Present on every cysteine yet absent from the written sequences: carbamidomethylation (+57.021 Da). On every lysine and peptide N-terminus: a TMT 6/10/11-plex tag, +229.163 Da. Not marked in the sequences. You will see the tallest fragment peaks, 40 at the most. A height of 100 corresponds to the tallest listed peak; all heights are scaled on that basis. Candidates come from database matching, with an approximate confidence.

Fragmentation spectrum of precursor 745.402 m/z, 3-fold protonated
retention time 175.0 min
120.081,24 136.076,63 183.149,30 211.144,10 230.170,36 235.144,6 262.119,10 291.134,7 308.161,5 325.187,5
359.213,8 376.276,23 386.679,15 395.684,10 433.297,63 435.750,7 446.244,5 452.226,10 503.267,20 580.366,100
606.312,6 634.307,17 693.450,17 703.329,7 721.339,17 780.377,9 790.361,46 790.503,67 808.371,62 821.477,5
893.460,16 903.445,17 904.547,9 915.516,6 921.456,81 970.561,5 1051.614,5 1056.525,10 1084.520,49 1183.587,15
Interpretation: ESGMSSLYVFNPIFGK
Confidence: very high
Calculated mass: 2233.1859 Da; Share of listed intensity explained: 92%; Bond coverage: 15 of 15; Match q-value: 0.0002; Source protein: ER membrane protein complex subunit 1 (EMC1, Q8N766); Residues: 595-610; Taxon: Homo sapiens
Peak labels:
120.081,24 [immonium F] 136.076,63 [immonium Y] 183.149,30 [internal-PI-CO] 211.144,10 [internal-PI] 230.170,36 [tag ion] 235.144,6 [?] 262.119,10 [internal-FN] 291.134,7 [?] 308.161,5 [?] 325.187,5 [internal-NPI]
359.213,8 [b(1)] 376.276,23 [y(1)] 386.679,15 [?] 395.684,10 [?] 433.297,63 [y(2)] 435.750,7 [?] 446.244,5 [b(2)] 452.226,10 [?] 503.267,20 [b(3)] 580.366,100 [y(3)]
606.312,6 [a(4)] 634.307,17 [b(4)] 693.450,17 [y(4)] 703.329,7 [b(5)-H2O] 721.339,17 [b(5)] 780.377,9 [a(6)] 790.361,46 [b(6)-H2O] 790.503,67 [y(5)] 808.371,62 [b(6)] 821.477,5 [?]
893.460,16 [a(7)] 903.445,17 [b(7)-H2O] 904.547,9 [y(6)] 915.516,6 [?] 921.456,81 [b(7)] 970.561,5 [?] 1051.614,5 [y(7)] 1056.525,10 [a(8)] 1084.520,49 [b(8)] 1183.587,15 [b(9)]

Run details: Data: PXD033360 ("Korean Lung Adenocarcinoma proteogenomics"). Sample organism: Homo sapiens. Proteins were proteolysed with trypsin. Run on Q Exactive, fragmented with HCD.